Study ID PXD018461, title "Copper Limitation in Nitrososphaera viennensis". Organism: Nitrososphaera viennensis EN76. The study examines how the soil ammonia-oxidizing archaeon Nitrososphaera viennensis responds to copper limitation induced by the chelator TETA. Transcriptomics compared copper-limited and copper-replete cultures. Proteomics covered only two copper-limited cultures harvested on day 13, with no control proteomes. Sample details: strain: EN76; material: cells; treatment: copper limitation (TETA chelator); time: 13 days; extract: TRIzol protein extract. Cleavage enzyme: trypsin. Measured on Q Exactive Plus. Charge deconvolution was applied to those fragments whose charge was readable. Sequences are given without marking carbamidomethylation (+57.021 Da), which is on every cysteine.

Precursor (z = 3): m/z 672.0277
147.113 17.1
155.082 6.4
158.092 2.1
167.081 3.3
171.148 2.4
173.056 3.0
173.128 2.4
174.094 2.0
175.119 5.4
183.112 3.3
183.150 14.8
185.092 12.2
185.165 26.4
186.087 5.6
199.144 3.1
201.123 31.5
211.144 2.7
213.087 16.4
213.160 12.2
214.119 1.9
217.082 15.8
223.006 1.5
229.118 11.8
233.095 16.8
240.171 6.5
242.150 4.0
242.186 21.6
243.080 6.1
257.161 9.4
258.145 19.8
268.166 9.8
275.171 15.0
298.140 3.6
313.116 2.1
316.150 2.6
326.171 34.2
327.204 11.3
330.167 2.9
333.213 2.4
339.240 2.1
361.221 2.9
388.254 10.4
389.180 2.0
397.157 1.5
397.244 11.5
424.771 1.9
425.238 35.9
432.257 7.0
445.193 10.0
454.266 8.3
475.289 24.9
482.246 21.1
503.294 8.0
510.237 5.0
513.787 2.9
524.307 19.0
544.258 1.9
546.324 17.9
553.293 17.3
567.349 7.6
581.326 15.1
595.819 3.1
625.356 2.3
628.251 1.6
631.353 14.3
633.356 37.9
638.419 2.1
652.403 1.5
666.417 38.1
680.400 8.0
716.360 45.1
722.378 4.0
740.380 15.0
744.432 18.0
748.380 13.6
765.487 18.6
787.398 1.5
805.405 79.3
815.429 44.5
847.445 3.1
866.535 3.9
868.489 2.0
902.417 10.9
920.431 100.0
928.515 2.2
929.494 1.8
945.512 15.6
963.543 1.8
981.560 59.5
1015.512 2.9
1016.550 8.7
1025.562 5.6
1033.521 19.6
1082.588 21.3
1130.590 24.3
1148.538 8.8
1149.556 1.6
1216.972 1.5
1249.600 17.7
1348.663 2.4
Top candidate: IKPDIVVTDLDGDSASLQK
Probability: 99%
Also possible: n/a
Elemental formula: C87H148N22O32
Theoretical neutral mass: 2013.0630 Da
Share of listed intensity explained: 65%
Protein: 6-hydroxymethyl-7,8-dihydropterin pyrophosphokinase (mptE, A0A060HSY3)
Protein positions: 93-111
Precursor neutral mass: 2013.061 Da
Order not shown by the fragments: I1-K2
Fragment ions: 147.113: y1, 275.171: y2, 388.254: y3, 475.289: y4, 546.324: y5, 633.356: y6, 748.380: y7, 805.405: y8, 920.431: y9, 1033.521: y10, 1148.538: y11, 1249.600: y12, 1348.663: y13, 242.186: b2, 339.240: b3, 454.266: b4, 567.349: b5, 666.417: b6, 765.487: b7, 866.535: b8, 981.560: b9, 257.161: y2-H2O, 258.145: y2-NH3, 787.398: y8-H2O, 902.417: y9-H2O, 1015.512: y10-H2O, 963.543: b9-H2O, 638.419: a6, 171.148: VV-CO internal, 173.056: DG internal, 173.128: VT-CO internal, 183.112: VT-H2O internal, 185.092: PD-CO internal, 185.165: IV-CO internal, 199.144: VV internal, 201.123: VT internal, 213.087: PD internal, 213.160: IV internal, 217.082: TD internal, 229.118: DI internal, 242.150: LQ internal, 298.140: VTD-H2O internal, 316.150: VTD internal, 326.171: PDI internal, 330.167: TDL internal, 425.238: PDIV internal, 445.193: TDLD internal, 524.307: PDIVV internal, 625.356: PDIVVT internal